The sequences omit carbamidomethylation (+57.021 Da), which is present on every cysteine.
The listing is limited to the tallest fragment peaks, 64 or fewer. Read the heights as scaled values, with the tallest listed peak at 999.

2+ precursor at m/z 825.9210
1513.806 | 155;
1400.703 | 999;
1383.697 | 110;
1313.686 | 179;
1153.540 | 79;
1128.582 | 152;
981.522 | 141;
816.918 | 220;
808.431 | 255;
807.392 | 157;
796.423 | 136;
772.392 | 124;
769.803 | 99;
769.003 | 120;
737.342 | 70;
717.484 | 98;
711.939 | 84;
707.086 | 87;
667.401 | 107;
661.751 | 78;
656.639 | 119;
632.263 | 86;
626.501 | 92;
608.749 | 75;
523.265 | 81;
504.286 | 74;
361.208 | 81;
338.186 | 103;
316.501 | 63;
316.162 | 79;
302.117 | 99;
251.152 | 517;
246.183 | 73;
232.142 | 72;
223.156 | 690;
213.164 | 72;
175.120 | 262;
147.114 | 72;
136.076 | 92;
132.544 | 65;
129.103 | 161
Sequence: HISGQFNAELEHIR, probability 99%
Modified residues: none
Elemental formula: C72H111N23O22
Precursor error: +0.0 ppm
Explained intensity: 59%
Order not fixed by the main ion series: G4-Q5, N7-A8, L10-I13
Explained peaks:
1513.806 | 155 (y13+);
1400.703 | 999 (y12+);
1383.697 | 110 (y12-NH3+);
1313.686 | 179 (y11+);
1153.540 | 79 (?);
1128.582 | 152 (y9+);
981.522 | 141 (y8+);
816.918 | 220 (p-H2O++);
808.431 | 255 (?);
807.392 | 157 (?);
796.423 | 136 (y6+);
772.392 | 124 (?);
769.803 | 99 (?);
769.003 | 120 (?);
737.342 | 70 (?);
717.484 | 98 (?);
711.939 | 84 (?);
707.086 | 87 (?);
667.401 | 107 (y5+);
661.751 | 78 (?);
656.639 | 119 (?);
632.263 | 86 (?);
626.501 | 92 (?);
608.749 | 75 (?);
523.265 | 81 (b5+);
504.286 | 74 (?);
361.208 | 81 (?);
338.186 | 103 (b3+);
316.501 | 63 (?);
316.162 | 79 (?);
302.117 | 99 (?);
251.152 | 517 (b2+);
246.183 | 73 (?);
232.142 | 72 (?);
223.156 | 690 (a2+);
213.164 | 72 (?);
175.120 | 262 (y1+);
147.114 | 72 (?);
136.076 | 92 (?);
132.544 | 65 (?);
129.103 | 161 (?)

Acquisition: Peptides were produced with trypsin as the protease. Acquisition: HCD on LTQ Orbitrap Elite.